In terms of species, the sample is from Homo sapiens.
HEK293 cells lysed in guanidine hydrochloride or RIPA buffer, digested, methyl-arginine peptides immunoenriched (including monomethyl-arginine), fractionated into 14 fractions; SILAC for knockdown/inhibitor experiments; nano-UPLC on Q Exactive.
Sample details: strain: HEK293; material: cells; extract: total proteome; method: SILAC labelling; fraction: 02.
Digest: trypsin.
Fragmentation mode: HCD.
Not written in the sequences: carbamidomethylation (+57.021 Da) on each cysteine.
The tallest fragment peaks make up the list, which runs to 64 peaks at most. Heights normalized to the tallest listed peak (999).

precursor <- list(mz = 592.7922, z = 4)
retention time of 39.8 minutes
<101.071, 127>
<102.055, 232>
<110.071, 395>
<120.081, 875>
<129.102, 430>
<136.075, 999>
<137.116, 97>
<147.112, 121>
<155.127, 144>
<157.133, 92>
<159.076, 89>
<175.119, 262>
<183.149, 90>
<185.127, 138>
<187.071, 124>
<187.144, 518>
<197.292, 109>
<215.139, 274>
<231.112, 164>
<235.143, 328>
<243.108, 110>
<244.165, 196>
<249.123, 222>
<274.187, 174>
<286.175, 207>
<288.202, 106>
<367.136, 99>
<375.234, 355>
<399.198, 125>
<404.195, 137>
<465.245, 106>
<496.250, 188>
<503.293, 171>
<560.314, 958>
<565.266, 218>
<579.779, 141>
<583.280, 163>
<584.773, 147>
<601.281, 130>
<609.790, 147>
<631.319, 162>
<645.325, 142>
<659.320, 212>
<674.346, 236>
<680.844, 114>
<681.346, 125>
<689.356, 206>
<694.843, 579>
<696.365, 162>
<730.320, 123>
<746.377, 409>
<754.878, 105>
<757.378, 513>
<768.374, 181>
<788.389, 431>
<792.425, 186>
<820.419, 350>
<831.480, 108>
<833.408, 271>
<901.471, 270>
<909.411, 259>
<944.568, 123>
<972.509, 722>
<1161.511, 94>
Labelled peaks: 175.12 y1+ +R; 288.20 y2+ +L; 375.23 y3+ +S; 503.29 y4+ +Q; 560.31 y5+ +G; 689.36 y6+ +E; 746.38 y7+ +G; 833.41 y8+ +S; 601.28 b5+; 730.32 b6+ +E; 609.79 b11++; 659.32 b12++ +V; 694.84 b13++ +A; 768.37 b14++ +F; 465.25 int(FVAF); 101.07 immonium Q; 102.06 immonium E; 120.08 immonium F
Sequence: KVEEDEAGGRFVAFSGEGQSLR
Confidence in the match: high, 99%
Close rivals: none
Modifications: none
Calculated monoisotopic mass: 2367.1455 Da
From protein: Ubiquitin recognition factor in ER-associated degradation protein 1 (UFD1, Q92890)
Position in protein: 280-301
Neutral mass: 2367.140 Da